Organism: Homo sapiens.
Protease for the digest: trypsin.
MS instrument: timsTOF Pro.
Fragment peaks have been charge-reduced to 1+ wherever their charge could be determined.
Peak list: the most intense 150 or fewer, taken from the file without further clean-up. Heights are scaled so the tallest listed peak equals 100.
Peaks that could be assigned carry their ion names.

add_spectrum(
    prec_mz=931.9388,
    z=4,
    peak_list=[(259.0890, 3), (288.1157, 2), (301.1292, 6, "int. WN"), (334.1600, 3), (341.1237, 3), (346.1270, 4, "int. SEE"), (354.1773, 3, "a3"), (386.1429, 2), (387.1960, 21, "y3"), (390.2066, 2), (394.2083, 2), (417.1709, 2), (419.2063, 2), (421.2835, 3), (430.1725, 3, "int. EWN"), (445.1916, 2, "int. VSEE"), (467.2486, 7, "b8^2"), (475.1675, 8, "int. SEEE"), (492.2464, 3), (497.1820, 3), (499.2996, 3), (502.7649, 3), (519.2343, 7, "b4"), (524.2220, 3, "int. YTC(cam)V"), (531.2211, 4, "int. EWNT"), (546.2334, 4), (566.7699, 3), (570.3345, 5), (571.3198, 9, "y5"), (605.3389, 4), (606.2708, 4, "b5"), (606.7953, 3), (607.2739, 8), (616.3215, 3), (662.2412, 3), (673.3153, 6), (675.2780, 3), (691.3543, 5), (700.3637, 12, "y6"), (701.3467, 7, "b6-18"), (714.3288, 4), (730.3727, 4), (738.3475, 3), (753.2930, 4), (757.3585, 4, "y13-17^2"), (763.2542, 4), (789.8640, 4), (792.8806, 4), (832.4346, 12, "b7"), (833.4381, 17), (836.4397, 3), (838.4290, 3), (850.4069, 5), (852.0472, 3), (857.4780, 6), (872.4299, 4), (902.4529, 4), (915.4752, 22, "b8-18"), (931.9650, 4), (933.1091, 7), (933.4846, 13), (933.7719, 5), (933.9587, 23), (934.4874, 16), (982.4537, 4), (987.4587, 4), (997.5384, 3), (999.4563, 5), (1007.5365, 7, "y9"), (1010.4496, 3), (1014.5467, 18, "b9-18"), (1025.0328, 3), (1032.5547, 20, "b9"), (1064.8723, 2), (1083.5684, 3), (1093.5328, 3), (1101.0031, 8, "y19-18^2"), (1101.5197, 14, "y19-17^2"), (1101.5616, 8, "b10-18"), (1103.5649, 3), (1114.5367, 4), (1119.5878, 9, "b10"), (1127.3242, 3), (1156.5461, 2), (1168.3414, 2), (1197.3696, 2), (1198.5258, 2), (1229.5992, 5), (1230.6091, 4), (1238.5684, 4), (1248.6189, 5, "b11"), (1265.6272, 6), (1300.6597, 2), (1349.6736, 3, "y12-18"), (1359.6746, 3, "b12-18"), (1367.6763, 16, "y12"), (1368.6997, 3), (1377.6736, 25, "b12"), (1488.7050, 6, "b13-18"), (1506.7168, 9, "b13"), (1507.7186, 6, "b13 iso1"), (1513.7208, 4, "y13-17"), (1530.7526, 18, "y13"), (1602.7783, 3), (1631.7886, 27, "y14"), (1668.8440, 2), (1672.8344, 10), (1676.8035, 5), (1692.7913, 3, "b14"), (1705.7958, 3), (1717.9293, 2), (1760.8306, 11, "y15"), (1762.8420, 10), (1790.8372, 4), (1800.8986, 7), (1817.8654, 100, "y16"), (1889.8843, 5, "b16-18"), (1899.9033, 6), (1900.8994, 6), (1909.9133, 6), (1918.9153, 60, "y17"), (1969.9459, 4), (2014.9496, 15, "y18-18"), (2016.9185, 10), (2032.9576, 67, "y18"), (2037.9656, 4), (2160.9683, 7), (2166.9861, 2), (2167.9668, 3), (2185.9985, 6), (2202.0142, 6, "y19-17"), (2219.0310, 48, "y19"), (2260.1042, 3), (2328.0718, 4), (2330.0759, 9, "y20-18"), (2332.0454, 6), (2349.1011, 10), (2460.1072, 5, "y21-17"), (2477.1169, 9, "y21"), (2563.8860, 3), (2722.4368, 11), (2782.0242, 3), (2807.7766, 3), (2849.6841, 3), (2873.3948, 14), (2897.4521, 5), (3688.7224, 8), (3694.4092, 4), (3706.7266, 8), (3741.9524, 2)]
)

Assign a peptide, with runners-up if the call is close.
YFAHSILTVSEEEWNTGETYTC(cam)VVAHEALPN(deam)R (95%)